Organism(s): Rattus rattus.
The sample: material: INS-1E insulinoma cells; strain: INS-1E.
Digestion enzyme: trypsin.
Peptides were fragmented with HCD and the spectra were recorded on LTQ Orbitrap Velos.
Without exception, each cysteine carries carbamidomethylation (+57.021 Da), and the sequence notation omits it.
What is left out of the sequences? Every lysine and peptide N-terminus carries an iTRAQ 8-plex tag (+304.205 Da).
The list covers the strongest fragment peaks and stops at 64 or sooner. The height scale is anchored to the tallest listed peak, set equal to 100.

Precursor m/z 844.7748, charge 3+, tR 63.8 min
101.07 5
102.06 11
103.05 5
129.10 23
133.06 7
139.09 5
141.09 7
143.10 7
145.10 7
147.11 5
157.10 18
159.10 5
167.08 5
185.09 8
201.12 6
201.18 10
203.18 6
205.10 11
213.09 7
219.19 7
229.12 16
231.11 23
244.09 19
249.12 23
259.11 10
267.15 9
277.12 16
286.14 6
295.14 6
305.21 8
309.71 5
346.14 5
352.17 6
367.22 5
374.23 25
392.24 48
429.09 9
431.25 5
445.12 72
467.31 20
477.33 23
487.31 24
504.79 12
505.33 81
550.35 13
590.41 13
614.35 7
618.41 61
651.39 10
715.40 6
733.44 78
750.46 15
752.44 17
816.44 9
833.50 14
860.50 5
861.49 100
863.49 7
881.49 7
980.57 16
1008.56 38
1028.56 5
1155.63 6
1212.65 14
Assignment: SLIDQFFGVEFETTM(+31.99)K
Reliability: very likely, 90%
Modified residues: dioxidation on M15
Formula: C101[13C]14H178N24[15N]2O35S
Mass error: -2.1 ppm
Intensity explained: 67%
Cleavages seen: 11 of 15
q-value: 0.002
Protein: Ubiquitin carboxyl-terminal hydrolase (Usp14, Q5U2N2)
Neutral mass: 2531.303 Da
Residues whose order the peaks leave open: V9-E12, M15-K16
Fragment matches: immonium Q (101.07), immonium E (102.06), internal GV-28 (129.10), internal GV (157.10), internal ID-28 (201.12), internal FG (205.10), internal ID (229.12), internal DQ (244.09), internal EF-28 (249.12), internal EF-18 (259.11), internal FF-28 (267.15), internal EF (277.12), internal GVE (286.14), internal FF (295.14), tag ion (305.21), internal FFG (352.17), b1 (392.24), a2 (477.33), b2-18 (487.31), b2 (505.33), a3 (590.41), y2 (614.35), b3 (618.41), y3 (715.40), b4 (733.44), y4 (816.44), a5 (833.50), b5 (861.49), a6 (980.57), b6 (1008.56), b7 (1155.63), b8 (1212.65)